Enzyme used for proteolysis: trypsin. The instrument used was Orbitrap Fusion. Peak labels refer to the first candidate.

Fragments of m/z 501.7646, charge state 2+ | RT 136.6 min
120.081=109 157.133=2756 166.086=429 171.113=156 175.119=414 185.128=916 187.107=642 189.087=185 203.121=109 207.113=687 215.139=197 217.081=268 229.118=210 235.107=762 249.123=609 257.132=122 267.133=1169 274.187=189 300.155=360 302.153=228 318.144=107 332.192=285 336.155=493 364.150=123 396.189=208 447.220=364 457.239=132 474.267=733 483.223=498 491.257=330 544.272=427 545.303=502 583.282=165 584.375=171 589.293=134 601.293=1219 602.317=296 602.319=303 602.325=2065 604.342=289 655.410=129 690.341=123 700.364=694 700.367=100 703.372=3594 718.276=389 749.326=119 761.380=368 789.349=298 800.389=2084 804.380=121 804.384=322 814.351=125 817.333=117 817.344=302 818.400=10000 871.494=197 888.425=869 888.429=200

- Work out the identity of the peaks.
  157.13 a2, 171.11 int GL, 175.12 y1, 185.13 b2, 189.09 int DT-CO, 217.08 int DT, 229.12 int ID, 300.16 b3, 457.24 y4-NH3, 474.27 y4, 545.30 y5, 602.33 y6, 703.37 y7, 800.39 y8-H2O, 818.40 y8

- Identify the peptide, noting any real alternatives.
  * AIDTGAGLER - 99%

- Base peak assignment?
  Peak at m/z 818.400, assigned y8: the last 8 residues (DTGAGLER), charge 1+.

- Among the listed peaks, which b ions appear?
  b2 and b3.